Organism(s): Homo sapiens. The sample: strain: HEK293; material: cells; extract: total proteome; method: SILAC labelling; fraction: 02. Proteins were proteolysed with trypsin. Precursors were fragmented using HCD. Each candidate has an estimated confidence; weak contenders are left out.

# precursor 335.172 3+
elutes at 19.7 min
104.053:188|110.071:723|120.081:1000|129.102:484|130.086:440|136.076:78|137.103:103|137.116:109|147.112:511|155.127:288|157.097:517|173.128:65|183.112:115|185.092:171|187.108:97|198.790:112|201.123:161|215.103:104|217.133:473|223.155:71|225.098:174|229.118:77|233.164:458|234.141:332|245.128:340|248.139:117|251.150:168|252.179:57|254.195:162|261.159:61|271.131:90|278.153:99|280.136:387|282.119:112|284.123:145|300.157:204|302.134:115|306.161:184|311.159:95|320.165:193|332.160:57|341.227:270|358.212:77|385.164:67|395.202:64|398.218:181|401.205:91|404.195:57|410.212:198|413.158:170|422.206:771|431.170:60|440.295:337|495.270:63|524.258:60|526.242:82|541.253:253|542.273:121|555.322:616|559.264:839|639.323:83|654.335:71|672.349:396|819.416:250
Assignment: SPFLHSGMK (prob. 99%)
Modifications: none
Formula: C45H70N12O12S
Calculated monoisotopic mass: 1002.4957 Da
Intensity explained: 70%
Bonds covered: 7 of 8
Protein: AT-rich interactive domain-containing protein 1A (ARID1A, O14497)
Position in protein: 1604-1612
Order not fixed by the main ion series: S6-G7
Fragment ions:
y1	147.11
y2	278.15
y4	422.21
y5	559.26
y5++	280.14
y6	672.35
y7	819.42
y7++	410.21
y8+++	306.16
b2	185.09
b3	332.16
y1-H2O	129.10
y1-NH3	130.09
y4-H2O	404.20
y5-H2O	541.25
y5-H2O++	271.13
y6-H2O	654.34
y7-H2O++	401.21
a2	157.10
internal PF-CO	217.13
internal LH-CO	223.16
internal HS	225.10
internal FL-CO	233.16
internal PF	245.13
internal LH	251.15
internal FL	261.16
internal HSG	282.12
internal PFL	358.21
internal LHSG	395.20
internal FLH	398.22
internal HSGM	413.16
internal PFLH	495.27
internal PFLHSG	639.32
imm(M)	104.05
imm(H)	110.07
imm(F)	120.08